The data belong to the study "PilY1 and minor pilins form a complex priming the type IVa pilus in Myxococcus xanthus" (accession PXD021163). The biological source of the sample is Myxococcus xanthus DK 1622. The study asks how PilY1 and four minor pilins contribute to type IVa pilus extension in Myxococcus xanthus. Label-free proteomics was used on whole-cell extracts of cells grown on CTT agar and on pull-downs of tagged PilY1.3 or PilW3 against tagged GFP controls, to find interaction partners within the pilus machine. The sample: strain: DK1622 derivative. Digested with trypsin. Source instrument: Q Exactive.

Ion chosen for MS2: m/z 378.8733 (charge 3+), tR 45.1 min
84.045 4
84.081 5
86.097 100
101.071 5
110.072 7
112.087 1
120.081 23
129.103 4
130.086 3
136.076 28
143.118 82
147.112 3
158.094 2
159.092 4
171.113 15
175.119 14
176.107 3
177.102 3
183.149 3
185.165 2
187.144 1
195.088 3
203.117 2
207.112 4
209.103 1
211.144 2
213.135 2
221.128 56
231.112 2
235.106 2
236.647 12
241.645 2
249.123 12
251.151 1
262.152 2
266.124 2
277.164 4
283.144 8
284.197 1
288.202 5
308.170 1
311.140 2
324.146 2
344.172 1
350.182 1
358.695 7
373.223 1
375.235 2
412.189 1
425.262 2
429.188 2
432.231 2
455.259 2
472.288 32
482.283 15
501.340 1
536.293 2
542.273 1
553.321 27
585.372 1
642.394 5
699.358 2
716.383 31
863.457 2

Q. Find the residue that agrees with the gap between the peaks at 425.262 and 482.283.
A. The match is glycine (G): gap 57.021, residue mass 57.021.

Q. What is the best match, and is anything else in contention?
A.
- GITFYAGHLR, 0.99

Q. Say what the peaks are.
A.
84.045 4 unknown
84.081 5 unknown
86.097 100 imm(L/I)
101.071 5 unknown
110.072 7 imm(H)
112.087 1 imm(R-NH3)
120.081 23 imm(F)
129.103 4 unknown
130.086 3 unknown
136.076 28 imm(Y)
143.118 82 a2+
147.112 3 unknown
158.094 2 y1-NH3+
159.092 4 unknown
171.113 15 b2+
175.119 14 y1+
176.107 3 unknown
177.102 3 unknown
183.149 3 unknown
185.165 2 unknown
187.144 1 unknown
195.088 3 int GH
203.117 2 unknown
207.112 4 int YA-CO
209.103 1 unknown
211.144 2 unknown
213.135 2 y3++
221.128 56 int TF-CO
231.112 2 int TF-H2O
235.106 2 int YA
236.647 12 unknown
241.645 2 y4++
249.123 12 int TF
251.151 1 int HL
262.152 2 unknown
266.124 2 int AGH
277.164 4 y5++
283.144 8 int FY-CO
284.197 1 unknown
288.202 5 y2+
308.170 1 int GHL
311.140 2 int FY
324.146 2 unknown
344.172 1 unknown
350.182 1 y6-NH3++
358.695 7 y6++
373.223 1 unknown
375.235 2 unknown
412.189 1 int TFY
425.262 2 y3+
429.188 2 int YAGH
432.231 2 y7++
455.259 2 unknown
472.288 32 unknown
482.283 15 y4+
501.340 1 unknown
536.293 2 y5-NH3+
542.273 1 unknown
553.321 27 y5+
585.372 1 unknown
642.394 5 unknown
699.358 2 y6-NH3+
716.383 31 y6+
863.457 2 y7+